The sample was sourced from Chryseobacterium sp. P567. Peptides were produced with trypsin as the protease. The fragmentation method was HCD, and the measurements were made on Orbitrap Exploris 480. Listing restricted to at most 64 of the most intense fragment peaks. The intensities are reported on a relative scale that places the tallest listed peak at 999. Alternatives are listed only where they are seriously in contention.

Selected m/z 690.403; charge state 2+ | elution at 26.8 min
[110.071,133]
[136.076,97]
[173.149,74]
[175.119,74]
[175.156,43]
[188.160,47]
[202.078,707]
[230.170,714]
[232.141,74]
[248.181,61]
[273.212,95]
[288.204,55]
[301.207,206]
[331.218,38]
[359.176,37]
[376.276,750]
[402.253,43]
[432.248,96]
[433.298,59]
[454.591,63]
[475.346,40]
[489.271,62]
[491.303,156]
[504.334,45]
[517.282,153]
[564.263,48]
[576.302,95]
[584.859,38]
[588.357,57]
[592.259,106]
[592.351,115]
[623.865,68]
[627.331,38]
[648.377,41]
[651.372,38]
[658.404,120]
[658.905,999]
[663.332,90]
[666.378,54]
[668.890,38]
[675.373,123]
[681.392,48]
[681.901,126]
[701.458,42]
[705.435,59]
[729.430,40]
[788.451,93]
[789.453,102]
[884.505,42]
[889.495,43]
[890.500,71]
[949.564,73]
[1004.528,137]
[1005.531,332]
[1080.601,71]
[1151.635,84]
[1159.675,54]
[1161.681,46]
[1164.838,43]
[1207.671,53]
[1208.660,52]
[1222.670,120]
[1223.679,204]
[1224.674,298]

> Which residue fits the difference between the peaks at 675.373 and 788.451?
Between the peaks lies a gap of 113.078, matching leucine or isoleucine (L/I), for which the residue mass is 113.084.

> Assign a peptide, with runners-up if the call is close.
[+229.1629]-AMGSVLTN[+0.9840]K[+229.1629]
Match confidence: 0.99

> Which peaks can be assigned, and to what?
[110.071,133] [?]
[136.076,97] [?]
[173.149,74] [?]
[175.119,74] [?]
[175.156,43] [?]
[188.160,47] [?]
[202.078,707] [?]
[230.170,714] [cleaved tag]
[232.141,74] [?]
[248.181,61] [?]
[273.212,95] [a1]
[288.204,55] [?]
[301.207,206] [b1]
[331.218,38] [?]
[359.176,37] [?]
[376.276,750] [y1]
[402.253,43] [?]
[432.248,96] [b2]
[433.298,59] [?]
[454.591,63] [?]
[475.346,40] [?]
[489.271,62] [b3]
[491.303,156] [y2]
[504.334,45] [?]
[517.282,153] [?]
[564.263,48] [?]
[576.302,95] [b4]
[584.859,38] [?]
[588.357,57] [?]
[592.259,106] [?]
[592.351,115] [y3]
[623.865,68] [?]
[627.331,38] [?]
[648.377,41] [?]
[651.372,38] [?]
[658.404,120] [?]
[658.905,999] [?]
[663.332,90] [?]
[666.378,54] [?]
[668.890,38] [?]
[675.373,123] [b5]
[681.392,48] [parent-H2O^2]
[681.901,126] [?]
[701.458,42] [?]
[705.435,59] [y4]
[729.430,40] [?]
[788.451,93] [b6]
[789.453,102] [?]
[884.505,42] [?]
[889.495,43] [b7]
[890.500,71] [?]
[949.564,73] [?]
[1004.528,137] [b8]
[1005.531,332] [?]
[1080.601,71] [?]
[1151.635,84] [?]
[1159.675,54] [?]
[1161.681,46] [?]
[1164.838,43] [?]
[1207.671,53] [?]
[1208.660,52] [?]
[1222.670,120] [?]
[1223.679,204] [?]
[1224.674,298] [?]